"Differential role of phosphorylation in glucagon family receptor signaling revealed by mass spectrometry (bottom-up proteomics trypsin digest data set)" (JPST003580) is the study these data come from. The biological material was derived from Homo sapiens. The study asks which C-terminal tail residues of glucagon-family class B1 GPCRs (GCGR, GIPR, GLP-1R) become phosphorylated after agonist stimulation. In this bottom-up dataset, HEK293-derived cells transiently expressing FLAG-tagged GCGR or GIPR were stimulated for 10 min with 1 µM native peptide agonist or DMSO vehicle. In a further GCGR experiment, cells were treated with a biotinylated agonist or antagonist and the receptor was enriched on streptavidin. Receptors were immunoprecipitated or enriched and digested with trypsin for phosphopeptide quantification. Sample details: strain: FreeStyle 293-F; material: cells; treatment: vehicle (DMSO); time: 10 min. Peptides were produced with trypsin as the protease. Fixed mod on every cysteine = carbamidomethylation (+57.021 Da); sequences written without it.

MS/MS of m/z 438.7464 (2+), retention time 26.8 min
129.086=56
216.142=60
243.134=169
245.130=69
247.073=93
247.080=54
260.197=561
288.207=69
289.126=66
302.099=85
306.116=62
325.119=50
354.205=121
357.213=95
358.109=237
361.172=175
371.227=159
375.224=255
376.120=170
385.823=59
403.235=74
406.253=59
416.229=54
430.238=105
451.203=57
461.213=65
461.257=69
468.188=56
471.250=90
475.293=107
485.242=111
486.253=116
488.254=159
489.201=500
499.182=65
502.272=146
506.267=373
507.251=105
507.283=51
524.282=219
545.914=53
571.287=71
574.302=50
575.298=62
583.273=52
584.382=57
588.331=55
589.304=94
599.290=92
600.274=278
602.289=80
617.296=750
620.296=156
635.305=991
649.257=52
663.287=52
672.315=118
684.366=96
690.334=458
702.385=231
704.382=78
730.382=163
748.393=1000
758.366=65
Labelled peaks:
- 260.197: y2+
- 375.224: y3+
- 506.267: y4+
- 635.305: y5+
- 748.393: y6+
- 371.227: b3+
- 502.272: b4+
- 617.296: b5+
- 730.382: b6+
- 357.213: y3-H2O+
- 488.254: y4-H2O+
- 354.205: b3-NH3+
- 485.242: b4-NH3+
- 599.290: b5-H2O+
- 600.274: b5-NH3+
- 589.304: a5+
- 702.385: a6+
- 430.238: precursor-NH3++
- 243.134: LE internal
- 247.073: MD internal
- 358.109: EMD-H2O internal
- 376.120: EMD internal
- 489.201: LEMD internal
Leading candidate: KLEMDLK
Assignment confidence: very high, 99%
Also possible: none close
Chemical formula: C38H69N9O12S; Calculated monoisotopic mass: 875.4786 Da; Matched intensity: 66%; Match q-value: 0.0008; From protein: Myosin-9 (MYH9, P35579); Protein's organism: Homo sapiens